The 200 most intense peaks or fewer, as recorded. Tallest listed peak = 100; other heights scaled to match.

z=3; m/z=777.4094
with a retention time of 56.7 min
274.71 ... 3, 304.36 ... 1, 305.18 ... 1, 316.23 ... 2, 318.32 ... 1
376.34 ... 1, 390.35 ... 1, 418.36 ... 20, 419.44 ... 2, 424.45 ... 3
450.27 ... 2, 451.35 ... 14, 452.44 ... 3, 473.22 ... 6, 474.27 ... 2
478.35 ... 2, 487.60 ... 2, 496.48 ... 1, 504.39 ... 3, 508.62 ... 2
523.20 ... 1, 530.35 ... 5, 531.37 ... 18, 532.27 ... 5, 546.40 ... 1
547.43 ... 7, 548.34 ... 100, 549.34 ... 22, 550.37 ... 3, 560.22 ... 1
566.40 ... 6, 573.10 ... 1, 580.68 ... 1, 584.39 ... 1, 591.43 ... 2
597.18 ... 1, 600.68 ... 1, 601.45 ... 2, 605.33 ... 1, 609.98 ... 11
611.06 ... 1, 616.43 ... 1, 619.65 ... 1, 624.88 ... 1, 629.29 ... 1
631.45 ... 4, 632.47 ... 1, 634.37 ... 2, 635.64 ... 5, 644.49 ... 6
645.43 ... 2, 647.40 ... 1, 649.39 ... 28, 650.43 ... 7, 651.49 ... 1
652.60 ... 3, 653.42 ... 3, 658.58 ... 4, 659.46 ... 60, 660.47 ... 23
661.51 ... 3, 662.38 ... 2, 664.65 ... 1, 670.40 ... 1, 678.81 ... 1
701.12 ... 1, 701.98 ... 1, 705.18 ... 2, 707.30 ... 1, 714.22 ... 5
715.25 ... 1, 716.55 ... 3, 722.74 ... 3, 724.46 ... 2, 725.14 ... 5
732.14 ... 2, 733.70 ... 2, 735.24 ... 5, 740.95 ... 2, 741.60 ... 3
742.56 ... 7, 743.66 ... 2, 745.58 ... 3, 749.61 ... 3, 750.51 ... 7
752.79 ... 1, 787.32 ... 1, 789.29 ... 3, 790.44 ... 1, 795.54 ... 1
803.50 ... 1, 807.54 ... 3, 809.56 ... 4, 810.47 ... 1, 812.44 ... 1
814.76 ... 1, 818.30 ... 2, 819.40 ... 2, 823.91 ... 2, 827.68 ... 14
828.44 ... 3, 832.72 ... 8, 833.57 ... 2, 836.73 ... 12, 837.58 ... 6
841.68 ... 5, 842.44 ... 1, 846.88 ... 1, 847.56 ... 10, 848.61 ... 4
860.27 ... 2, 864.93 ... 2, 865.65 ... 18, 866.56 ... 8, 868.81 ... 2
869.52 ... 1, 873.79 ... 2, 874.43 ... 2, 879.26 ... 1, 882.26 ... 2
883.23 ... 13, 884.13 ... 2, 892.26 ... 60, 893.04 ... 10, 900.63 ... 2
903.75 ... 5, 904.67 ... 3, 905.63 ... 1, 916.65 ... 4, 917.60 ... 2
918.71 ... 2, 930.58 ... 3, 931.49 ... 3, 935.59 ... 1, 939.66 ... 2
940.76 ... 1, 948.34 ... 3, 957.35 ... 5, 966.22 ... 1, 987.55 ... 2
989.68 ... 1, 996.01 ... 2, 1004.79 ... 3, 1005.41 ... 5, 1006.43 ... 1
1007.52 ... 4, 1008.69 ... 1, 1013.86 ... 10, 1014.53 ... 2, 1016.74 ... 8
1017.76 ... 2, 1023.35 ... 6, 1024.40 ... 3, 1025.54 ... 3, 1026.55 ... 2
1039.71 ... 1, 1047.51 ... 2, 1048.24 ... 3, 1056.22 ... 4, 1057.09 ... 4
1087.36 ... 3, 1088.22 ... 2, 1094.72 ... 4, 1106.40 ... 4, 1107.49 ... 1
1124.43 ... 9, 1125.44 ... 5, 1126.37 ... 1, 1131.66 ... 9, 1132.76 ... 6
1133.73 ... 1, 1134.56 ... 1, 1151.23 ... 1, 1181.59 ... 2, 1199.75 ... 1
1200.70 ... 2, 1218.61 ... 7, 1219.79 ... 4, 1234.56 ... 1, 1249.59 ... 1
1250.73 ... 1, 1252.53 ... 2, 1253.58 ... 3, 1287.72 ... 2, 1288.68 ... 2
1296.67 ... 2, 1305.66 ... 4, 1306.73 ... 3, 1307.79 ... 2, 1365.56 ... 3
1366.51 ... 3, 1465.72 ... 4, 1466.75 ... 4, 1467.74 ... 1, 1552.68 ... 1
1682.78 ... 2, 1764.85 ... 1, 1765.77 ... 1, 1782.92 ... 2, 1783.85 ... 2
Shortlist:
- (+304.21)-ILQPM(+15.99)LDSSC(+57.02)SETPK(+304.21) (prob. 99%)
Mods: an iTRAQ 8-plex tag on the N-terminus, oxidation on M5, carbamidomethylation on C10 and an iTRAQ 8-plex tag on K15; Monoisotopic mass: 2329.2119 Da; Bonds covered: 11 of 14; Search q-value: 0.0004; Protein match: Pbx/knotted 1 homeobox (Pknox1, A0A8I6G373); Protein positions: 317-331; Precursor neutral mass: 2329.206 Da
Interpreted peaks: y2++ (274.71) | b1+ (418.36) | b1+ M+1 (419.44) | y1+ (451.35) | y1+ M+1 (452.44) | y2-H2O+ (530.35) | b2+ (531.37) | b2+ M+1 (532.27) | y2+ (548.34) | y2+ M+1 (549.34) | b7++ (566.40) | b8++ (609.98) | y3+ (649.39) | y3+ M+1 (650.43) | b3+ (659.46) | b3+ M+1 (660.47) | y12-H2O++ (827.68) | b12-H2O++ (832.72) | y12++ (836.73) | y5-H2O+ (847.56) | y5-H2O+ M+1 (848.61) | y5+ (865.65) | y5+ M+1 (866.56) | b13-H2O++ (883.23) | b13++ (892.26) | y13++ (900.63) | y6-H2O+ (1007.52) | y6-H2O+ M+1 (1008.69) | b6+ (1016.74) | b6+ M+1 (1017.76) | y6+ (1025.54) | b7+ (1131.66) | b7+ M+1 (1132.76) | b8+ (1218.61) | b8+ M+1 (1219.79) | b9+ (1305.66) | b9+ M+1 (1306.73) | b10+ (1465.72) | b10+ M+1 (1466.75)

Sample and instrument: In terms of species, the sample is from Rattus rattus. Sample conditions: material: INS-1E insulinoma cells; strain: INS-1E. Protease for the digest: trypsin. Acquisition details: instrument LTQ Orbitrap Velos, fragmentation CID. Fragments were measured at unit resolution, so match them within 0.5 m/z.